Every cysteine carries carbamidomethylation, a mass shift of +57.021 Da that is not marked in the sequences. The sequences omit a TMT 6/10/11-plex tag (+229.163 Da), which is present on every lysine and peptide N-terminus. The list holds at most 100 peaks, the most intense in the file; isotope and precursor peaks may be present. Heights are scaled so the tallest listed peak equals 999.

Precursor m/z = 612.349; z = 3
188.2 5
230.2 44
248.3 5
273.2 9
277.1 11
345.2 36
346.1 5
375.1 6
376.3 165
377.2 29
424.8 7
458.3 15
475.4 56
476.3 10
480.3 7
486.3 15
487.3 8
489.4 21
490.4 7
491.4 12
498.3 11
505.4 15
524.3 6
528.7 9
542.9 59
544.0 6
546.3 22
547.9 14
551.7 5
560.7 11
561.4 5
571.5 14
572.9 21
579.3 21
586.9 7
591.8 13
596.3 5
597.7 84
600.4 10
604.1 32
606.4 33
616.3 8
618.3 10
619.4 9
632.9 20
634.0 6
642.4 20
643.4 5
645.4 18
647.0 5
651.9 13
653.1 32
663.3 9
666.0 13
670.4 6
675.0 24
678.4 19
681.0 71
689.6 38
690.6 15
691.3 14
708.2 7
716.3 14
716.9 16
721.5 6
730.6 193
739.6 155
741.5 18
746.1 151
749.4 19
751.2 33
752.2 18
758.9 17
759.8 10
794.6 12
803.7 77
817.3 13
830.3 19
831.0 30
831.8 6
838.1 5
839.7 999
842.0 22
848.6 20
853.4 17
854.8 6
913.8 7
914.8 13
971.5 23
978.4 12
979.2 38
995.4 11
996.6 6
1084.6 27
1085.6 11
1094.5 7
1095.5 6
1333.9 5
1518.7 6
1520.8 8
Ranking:
1) DLLAVVFYGTEK plus a sodium ion in place of a proton (+21.982 Da), site not determined | 0.90
From protein: X-ray repair cross-complementing protein 6 (XRCC6, P12956)
Protein positions: 81-92
Organism: Homo sapiens
Precursor neutral mass: 1834.025 Da
Peak labels:
* 345.2 = b1
* 376.3 = y1
* 377.2 = y1 iso1
* 489.4 = y6-H2O 2+
* 597.7 = y8 2+
* 606.4 = p-H2O 3+
* 642.4 = b4
* 643.4 = b4 iso1
* 689.6 = y10 2+
* 730.6 = b11 2+
* 746.1 = y11 2+

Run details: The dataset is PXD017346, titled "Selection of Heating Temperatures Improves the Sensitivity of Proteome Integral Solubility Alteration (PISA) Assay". The sample was prepared from Homo sapiens. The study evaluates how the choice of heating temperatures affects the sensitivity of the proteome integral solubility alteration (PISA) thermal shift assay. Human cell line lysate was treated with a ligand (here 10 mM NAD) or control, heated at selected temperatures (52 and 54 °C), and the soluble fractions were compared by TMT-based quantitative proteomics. The sample: material: cell line lysate. Cleaved with trypsin. These are CID spectra acquired on Orbitrap Fusion. Fragment masses are of low resolution, good to about 0.5 m/z.